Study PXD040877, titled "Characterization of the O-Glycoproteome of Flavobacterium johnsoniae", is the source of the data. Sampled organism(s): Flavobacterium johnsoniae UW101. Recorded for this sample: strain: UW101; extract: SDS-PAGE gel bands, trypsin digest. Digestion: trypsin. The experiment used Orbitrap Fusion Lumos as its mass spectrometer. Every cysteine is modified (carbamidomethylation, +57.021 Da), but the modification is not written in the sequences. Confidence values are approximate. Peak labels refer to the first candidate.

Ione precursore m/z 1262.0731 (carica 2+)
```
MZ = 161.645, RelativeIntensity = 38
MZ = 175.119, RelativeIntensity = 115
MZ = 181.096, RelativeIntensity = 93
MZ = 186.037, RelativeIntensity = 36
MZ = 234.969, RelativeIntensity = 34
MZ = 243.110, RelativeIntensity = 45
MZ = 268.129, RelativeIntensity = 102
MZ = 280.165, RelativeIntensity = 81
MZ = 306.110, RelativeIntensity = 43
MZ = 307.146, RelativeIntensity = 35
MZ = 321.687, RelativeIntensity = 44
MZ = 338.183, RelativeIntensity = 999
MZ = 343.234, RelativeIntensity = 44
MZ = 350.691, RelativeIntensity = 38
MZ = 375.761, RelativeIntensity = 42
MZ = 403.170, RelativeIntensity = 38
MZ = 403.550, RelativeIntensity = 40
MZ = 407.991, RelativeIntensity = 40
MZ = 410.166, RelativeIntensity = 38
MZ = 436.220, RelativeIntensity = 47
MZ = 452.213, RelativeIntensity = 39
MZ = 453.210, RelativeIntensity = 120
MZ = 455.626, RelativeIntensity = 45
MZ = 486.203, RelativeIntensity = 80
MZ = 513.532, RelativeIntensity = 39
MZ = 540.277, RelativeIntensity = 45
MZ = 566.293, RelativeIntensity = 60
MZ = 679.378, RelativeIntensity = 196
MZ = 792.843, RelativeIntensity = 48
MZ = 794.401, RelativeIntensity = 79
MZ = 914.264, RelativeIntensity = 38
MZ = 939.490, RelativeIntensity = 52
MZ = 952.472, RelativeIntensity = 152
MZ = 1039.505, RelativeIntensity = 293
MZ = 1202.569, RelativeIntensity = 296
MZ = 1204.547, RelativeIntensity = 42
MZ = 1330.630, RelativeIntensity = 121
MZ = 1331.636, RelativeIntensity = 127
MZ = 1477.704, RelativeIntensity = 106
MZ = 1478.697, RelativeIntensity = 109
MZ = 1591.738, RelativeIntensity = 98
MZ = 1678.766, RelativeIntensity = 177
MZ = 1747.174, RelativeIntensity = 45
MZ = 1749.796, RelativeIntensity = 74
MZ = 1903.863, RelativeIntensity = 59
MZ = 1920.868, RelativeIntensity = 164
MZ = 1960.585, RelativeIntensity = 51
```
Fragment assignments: 175.119: y1 +R, 338.183: y2 +Y, 453.210: y3 +D, 566.293: y4 +I, 679.378: y5 +I, 794.401: y6 +D, 952.472: y8 +GT, 1039.505: y9 +S, 1202.569: y10 +Y, 1330.630: y11 +Q, 1477.704: y12 +F, 1591.738: y13 +N, 1678.766: y14 +S, 1749.796: y15 +A, 1920.868: y17 +GN, 306.110: b3 +MSS, 403.170: b4 +P, 1903.863: y17-NH3, 486.203: b5-H2O, 243.110: internal GNA, 540.277: internal PTVGNA, 1331.636: y11 M+1, 1478.697: y12 M+1
Peptide: MSSPTVGNASNFQYSGTDIIDYR
Conf.: secure
Other possibilities: nothing close
PTMs: none
Elemental formula: C108H163N29O39S
Theoretical neutral mass: 2522.1384 Da
Mass error: -2.7 ppm
Bond coverage: 17 of 22
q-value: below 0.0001
Protein: RagB/SusD domain protein (Fjoh_4094, A5FCG9)
Residues: 434-456
Observed mass: 2522.132 Da
Order not shown by the fragments: M1-S3, T5-V6, G7-N8, G16-T17